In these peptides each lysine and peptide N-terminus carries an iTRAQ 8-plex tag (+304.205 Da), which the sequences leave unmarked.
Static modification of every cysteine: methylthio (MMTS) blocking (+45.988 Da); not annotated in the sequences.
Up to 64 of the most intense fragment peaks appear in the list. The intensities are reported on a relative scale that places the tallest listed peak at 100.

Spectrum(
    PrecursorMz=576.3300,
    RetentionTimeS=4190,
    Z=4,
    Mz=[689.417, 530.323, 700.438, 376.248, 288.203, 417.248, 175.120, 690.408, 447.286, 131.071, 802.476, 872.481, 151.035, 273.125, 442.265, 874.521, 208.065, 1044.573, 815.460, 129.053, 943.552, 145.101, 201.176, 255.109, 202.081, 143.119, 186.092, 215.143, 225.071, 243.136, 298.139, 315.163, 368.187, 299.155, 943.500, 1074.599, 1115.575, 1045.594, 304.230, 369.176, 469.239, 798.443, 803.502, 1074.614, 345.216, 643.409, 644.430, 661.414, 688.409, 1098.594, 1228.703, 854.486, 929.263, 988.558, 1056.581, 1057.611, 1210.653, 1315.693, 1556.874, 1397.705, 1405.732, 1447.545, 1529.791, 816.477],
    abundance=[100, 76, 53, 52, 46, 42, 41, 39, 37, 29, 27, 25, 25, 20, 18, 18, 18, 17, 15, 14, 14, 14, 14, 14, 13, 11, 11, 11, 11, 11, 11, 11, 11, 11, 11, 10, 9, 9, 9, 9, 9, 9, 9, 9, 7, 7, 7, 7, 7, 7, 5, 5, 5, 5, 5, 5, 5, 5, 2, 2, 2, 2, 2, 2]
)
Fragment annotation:
175.120	y1+
202.081	NS internal
243.136	EL internal
288.203	y2+
376.248	b1+
417.248	y3+
447.286	b2+
530.323	y4+
643.409	y5+
689.417	b4+
700.438	y6+
798.443	y7-NH3+
815.460	y7+
854.486	y8-H2O+
872.481	y8+
1044.573	y10+
1056.581	b8-H2O+
1074.614	b8+
1098.594	y11-NH3+
1228.703	y12+
Rank 1: AAELIANSLATAGDGLIELR (firm, 99%)
Elemental formula: C93[13C]7H172N27[15N]O33 | Monoisotopic mass: 2301.2847 Da | Error: +2.7 ppm | Intensity explained: 54% | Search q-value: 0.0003 | Taxon: Homo sapiens | Precursor neutral mass: 2301.291 Da

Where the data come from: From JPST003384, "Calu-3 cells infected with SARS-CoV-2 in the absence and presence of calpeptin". Origin (species): Homo sapiens. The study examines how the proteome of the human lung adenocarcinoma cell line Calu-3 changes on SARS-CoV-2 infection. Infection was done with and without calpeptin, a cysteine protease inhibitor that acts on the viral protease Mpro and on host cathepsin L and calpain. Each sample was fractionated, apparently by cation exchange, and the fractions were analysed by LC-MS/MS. The peptides come from proteins digested with trypsin. Mass spectrometer used: TripleTOF 5600.